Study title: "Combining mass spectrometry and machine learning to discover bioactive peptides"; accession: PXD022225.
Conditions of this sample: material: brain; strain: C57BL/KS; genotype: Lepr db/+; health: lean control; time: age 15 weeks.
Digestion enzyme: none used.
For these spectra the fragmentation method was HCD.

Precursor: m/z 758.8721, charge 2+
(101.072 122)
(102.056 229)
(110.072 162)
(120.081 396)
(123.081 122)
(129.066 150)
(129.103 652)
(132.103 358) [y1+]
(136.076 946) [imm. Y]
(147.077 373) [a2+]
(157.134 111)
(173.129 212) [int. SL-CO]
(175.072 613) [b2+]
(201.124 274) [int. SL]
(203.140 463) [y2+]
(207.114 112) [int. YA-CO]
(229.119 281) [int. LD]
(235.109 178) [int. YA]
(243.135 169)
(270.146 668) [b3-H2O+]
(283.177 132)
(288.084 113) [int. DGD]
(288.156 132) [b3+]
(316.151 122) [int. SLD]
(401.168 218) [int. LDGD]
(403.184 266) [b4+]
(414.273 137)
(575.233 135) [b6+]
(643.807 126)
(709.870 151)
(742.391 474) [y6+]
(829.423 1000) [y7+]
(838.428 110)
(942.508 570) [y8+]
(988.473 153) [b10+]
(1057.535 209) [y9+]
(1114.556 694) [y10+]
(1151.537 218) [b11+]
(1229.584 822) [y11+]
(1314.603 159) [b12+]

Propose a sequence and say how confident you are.
- SSLDGDLSGRYYAL [secure, 99%]

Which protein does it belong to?
Creatine kinase B-type (Ckb, Q04447), residues 163 to 176.

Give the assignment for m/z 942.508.
That peak, m/z 942.508, is y8+: the last 8 residues (LSGRYYAL), charge 1+.

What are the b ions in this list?
b2, b3, b4, b6, b10, b11 and b12.